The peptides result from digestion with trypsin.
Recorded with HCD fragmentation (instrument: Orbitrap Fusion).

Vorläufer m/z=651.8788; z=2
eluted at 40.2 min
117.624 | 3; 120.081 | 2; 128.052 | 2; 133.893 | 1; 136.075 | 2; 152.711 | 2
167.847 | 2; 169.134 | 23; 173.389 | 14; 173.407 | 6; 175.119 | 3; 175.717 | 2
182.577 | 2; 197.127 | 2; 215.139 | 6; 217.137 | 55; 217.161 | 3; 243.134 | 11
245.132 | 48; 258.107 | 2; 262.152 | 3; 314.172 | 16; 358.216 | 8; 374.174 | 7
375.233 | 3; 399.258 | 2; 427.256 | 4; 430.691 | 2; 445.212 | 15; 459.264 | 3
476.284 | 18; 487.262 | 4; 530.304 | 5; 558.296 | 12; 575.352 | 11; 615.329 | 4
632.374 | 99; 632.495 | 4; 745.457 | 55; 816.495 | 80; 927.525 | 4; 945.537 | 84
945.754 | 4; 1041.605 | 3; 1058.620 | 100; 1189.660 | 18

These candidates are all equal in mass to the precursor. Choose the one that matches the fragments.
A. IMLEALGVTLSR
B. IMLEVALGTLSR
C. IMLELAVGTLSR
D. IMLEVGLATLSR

A, sequence IMLEALGVTLSR. How many b and y ions match? 16 for A, 12 for B, 13 for C and 12 for D.

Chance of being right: 0.99
Assignments: 175.119 -> y1; 197.127 -> internal TL-H2O; 215.139 -> internal TL; 217.137 -> a2; 243.134 -> internal LE; 245.132 -> b2; 262.152 -> y2; 314.172 -> internal LEA; 358.216 -> b3; 374.174 -> internal MLE; 375.233 -> y3; 427.256 -> internal LEAL; 445.212 -> internal MLEA; 459.264 -> a4; 476.284 -> y4; 487.262 -> b4; 530.304 -> a5; 558.296 -> b5; 575.352 -> y5; 632.374 -> y6; 745.457 -> y7; 816.495 -> y8; 927.525 -> y9-H2O; 945.537 -> y9; 1041.605 -> b10; 1058.620 -> y10; 1189.660 -> y11